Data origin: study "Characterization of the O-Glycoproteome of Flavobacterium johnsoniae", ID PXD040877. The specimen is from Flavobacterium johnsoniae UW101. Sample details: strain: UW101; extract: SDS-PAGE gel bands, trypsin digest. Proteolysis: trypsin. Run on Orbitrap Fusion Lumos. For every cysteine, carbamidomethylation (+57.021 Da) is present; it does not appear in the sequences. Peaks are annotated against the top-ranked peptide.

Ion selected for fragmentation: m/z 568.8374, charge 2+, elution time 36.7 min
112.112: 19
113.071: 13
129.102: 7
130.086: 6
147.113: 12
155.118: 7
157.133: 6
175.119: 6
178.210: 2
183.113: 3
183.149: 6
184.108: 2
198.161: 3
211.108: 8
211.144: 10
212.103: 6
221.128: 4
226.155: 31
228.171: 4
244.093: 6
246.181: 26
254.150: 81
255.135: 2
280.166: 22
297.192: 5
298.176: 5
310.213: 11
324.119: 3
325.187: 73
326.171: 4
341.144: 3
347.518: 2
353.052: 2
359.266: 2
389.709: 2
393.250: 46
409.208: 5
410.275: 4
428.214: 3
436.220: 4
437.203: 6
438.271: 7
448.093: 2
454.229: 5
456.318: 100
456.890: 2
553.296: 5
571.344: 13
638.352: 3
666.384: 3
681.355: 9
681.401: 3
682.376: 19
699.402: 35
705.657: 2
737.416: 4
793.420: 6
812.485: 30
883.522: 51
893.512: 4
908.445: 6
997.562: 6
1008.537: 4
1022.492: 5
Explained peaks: 147.11 [y1], 246.18 [y2], 359.27 [y3], 456.32 [y4], 571.34 [y5], 699.40 [y6], 812.49 [y7], 883.52 [y8], 997.56 [y9], 254.15 [b2], 325.19 [b3], 438.27 [b4], 681.36 [b6], 129.10 [y1-H2O], 130.09 [y1-NH3], 228.17 [y2-H2O], 682.38 [y6-NH3], 112.11 [a1], 226.16 [a2], 297.19 [a3], 410.28 [a4], 183.15 [PI-CO internal], 211.14 [PI internal], 244.09 [QD internal], 310.21 [PIV internal], 326.17 [DPI internal], 341.14 [QDP internal], 428.21 [AIQD internal], 454.23 [IQDP internal]
Call: [+26.0157]-INAIQDPIVK, 90%
Calculated mass: 1135.6601 Da; Precursor error: +0.1 ppm; Bonds covered: 9 of 9; Protein: YD repeat protein (Fjoh_0606, A5FMC0); Taxon: Flavobacterium johnsoniae; Observed mass: 1135.660 Da